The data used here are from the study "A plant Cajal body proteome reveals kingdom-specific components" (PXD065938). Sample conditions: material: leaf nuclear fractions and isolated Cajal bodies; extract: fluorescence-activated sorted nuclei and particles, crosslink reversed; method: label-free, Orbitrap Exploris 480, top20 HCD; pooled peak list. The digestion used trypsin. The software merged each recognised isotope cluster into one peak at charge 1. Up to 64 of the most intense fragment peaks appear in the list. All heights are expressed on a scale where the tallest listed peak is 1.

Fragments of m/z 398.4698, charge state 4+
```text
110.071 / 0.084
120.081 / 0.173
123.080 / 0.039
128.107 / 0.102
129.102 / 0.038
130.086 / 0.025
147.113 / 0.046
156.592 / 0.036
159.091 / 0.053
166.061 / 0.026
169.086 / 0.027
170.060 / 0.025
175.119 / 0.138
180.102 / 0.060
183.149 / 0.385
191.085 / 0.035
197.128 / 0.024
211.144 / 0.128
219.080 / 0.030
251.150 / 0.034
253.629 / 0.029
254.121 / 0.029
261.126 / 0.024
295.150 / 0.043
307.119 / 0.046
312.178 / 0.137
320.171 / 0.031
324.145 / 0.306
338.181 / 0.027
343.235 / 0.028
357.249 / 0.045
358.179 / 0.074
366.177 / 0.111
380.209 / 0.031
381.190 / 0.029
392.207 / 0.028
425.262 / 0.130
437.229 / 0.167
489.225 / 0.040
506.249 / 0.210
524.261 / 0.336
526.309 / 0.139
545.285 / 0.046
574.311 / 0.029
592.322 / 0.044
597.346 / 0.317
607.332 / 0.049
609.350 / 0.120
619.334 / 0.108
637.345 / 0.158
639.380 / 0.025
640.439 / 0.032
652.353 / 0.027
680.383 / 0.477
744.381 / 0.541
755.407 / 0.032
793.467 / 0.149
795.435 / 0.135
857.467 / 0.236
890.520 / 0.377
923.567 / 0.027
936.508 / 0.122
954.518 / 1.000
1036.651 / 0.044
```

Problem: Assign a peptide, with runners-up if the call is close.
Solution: WHLSLPIM[+15.9949]ATLHR
Chance of being right: 99%

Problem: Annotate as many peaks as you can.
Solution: 954.518 y8+ | 744.381 y6+ | 680.383 y6-CH4SO+ | 183.149 LP-CO internal | 890.520 y8-CH4SO+ | 524.261 b4+ | 597.346 y5+ | 324.145 b2+ | 857.467 y7+ | 506.249 b4-H2O+ | 437.229 b3+ | 637.345 b5+ | 793.467 y7-CH4SO+ | 526.309 y4+ | 175.119 y1+ | 312.178 y2+ | 425.262 y3+ | 211.144 LP internal | 936.508 y8-H2O+ | 609.350 a5+ | 619.334 b5-H2O+ | 110.071 imm. H | 358.179 PIM[+15.9949] internal | 159.091 imm. W | 295.150 y2-NH3+ | 156.592 y2++ | 191.085 M[+15.9949]A-CO internal | 251.150 HL internal | 320.171 HLS-H2O internal | 219.080 M[+15.9949]A internal | 253.629 b4-H2O++ | 338.181 HLS internal | 261.126 IM[+15.9949] internal

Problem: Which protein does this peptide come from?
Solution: Pre-mRNA-processing-splicing factor 8-like (LOC104226961, A0A1U7WJD8, Nicotiana sylvestris), residues 287 to 299; it is shared, with other genes numbering 4.

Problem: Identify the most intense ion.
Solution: Ion y8+ is the peak at m/z 954.518: the last 8 residues (PIMATLHR), charge 1+.